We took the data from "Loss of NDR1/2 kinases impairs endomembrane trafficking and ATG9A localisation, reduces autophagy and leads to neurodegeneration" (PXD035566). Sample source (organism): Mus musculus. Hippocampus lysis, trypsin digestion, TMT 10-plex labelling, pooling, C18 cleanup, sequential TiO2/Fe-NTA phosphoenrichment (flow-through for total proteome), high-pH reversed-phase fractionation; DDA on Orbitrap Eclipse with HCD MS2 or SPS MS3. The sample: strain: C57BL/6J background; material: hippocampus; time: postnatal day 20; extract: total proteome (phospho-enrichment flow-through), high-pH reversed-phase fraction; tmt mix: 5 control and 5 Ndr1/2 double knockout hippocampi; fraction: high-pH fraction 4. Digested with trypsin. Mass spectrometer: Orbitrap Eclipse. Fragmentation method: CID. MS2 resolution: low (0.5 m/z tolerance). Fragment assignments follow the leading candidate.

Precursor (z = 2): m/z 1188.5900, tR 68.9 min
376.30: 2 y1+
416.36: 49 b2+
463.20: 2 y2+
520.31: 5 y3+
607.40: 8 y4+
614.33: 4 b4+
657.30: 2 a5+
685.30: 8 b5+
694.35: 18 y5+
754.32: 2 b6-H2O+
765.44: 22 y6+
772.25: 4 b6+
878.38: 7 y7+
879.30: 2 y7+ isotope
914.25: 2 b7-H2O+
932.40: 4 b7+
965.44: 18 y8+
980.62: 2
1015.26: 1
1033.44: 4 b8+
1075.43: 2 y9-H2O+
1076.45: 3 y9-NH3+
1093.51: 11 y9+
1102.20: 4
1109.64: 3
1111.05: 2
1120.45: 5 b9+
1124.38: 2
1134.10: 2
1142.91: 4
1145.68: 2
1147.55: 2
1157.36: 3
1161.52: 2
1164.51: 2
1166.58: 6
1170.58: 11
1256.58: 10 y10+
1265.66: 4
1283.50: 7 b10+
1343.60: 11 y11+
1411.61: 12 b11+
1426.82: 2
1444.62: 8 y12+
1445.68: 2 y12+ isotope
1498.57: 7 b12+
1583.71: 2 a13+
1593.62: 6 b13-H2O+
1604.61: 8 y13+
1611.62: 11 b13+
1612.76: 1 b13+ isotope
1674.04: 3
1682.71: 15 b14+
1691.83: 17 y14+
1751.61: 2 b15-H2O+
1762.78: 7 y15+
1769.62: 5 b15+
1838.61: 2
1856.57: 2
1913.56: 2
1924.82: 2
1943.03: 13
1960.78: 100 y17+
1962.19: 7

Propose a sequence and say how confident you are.
(tmt)-ADPTASC(cam)TSYQSLASSGSK(tmt)
Match confidence: 0.99

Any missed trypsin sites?
It has none.

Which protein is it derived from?
Rho family-interacting cell polarization regulator 1 (Ripor1, Q68FE6), residues 721 to 739.